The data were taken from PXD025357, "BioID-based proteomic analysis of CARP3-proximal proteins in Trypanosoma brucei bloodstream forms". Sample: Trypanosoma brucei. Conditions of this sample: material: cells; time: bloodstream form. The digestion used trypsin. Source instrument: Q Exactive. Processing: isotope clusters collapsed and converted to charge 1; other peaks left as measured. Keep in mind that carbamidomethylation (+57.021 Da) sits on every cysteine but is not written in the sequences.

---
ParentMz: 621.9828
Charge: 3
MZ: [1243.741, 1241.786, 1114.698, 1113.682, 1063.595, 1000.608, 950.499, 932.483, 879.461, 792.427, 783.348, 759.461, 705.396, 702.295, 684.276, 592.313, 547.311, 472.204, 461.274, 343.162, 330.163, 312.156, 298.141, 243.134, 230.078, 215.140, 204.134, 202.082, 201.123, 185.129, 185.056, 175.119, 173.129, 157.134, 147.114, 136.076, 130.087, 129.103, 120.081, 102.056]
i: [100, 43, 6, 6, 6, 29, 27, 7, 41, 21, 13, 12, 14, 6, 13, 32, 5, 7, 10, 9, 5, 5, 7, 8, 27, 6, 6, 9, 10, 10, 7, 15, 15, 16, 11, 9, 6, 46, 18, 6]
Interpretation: DNLEETVLASSIMNTVK - 99%
Modified residues: none | Molecular formula: C78H134N20O30S | Precursor error: -1.6 ppm | Protein: Phosphodiesterase (Tb09.160.3630, Q38F42) | Species: Trypanosoma brucei | Observed mass: 1862.927 Da
Fragment matches:
* 147.11 = y1+
* 461.27 = y4+
* 592.31 = y5+
* 705.40 = y6+
* 792.43 = y7+
* 879.46 = y8+
* 950.50 = y9+
* 1063.60 = y10+
* 230.08 = b2+
* 343.16 = b3+
* 472.20 = b4+
* 702.30 = b6+
* 129.10 = y1-H2O+
* 130.09 = y1-NH3+
* 932.48 = y9-H2O+
* 684.28 = b6-H2O+
* 783.35 = b7-H2O+
* 202.08 = a2+
* 102.06 = E immonium